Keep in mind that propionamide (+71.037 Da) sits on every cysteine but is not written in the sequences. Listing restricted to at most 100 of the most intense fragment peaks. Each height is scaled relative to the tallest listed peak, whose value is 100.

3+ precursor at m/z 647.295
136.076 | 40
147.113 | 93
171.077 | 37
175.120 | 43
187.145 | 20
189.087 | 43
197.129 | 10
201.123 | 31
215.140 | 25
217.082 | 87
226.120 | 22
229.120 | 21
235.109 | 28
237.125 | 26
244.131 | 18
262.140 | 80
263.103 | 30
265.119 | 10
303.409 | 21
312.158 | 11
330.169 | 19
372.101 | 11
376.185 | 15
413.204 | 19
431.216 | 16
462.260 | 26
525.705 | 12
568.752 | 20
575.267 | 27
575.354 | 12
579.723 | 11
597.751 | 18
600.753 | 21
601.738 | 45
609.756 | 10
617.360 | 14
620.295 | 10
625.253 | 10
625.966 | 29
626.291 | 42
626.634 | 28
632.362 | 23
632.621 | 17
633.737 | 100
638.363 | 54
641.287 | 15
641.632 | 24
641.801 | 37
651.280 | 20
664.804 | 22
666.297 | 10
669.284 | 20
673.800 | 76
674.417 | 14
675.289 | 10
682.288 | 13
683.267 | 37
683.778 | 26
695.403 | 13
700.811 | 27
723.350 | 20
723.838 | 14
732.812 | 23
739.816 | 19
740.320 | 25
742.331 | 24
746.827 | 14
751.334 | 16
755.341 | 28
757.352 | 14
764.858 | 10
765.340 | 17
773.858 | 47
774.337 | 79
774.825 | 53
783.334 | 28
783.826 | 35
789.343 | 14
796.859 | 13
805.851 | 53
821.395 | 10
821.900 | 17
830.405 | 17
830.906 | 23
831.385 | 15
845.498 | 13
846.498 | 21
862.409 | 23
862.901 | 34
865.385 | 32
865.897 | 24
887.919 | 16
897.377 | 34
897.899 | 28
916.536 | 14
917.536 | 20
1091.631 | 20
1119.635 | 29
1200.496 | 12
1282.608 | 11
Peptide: TDITYPAGFM(+15.99)DVISIDK with a calcium ion in place of two protons (+37.947 Da); the site is not settled - 90%
Protein's organism: Homo sapiens
Measured neutral mass: 1938.863 Da
Labelled peaks:
| m/z | ion |
|---|---|
| 147.11 | y1 |
| 217.08 | b2 |
| 262.14 | y2 |
| 673.80 | y12^2+ |
| 805.85 | y14^2+ |
| 773.86 | y14-CH4SO^2+ |
| 189.09 | a2 |
| 136.08 | imm Y |
| 625.97 | precursor-CH4SO^3+ |
| 755.34 | y13^2+ |
| 462.26 | y4 |
| 830.91 | y15-CH4SO^2+ isotope |
| 862.41 | y15^2+ |
| 664.80 | y12-H2O^2+ |
| 226.12 | int PAG |
| 330.17 | b3 |
| 413.20 | b4-H2O |
| 244.13 | y2-H2O |
| 830.41 | y15-CH4SO^2+ |
| 431.22 | b4 |
| 641.29 | precursor-H2O^3+ |
| 674.42 | y6 |
| 746.83 | y13-NH3^2+ |
| 796.86 | y14-H2O^2+ |
| 1282.61 | y12-CH4SO |
| 312.16 | b3-H2O |

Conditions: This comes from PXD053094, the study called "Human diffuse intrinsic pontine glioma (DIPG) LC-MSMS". The sample originates from Homo sapiens. Conditions of this sample: material: anti-Flag immunoprecipitate from whole-cell lysate; extract: Flag affinity pull-down, SDS-PAGE gel bands. The peptides come from proteins digested with trypsin. Mass spectrometer Q Exactive HF, fragmentation HCD.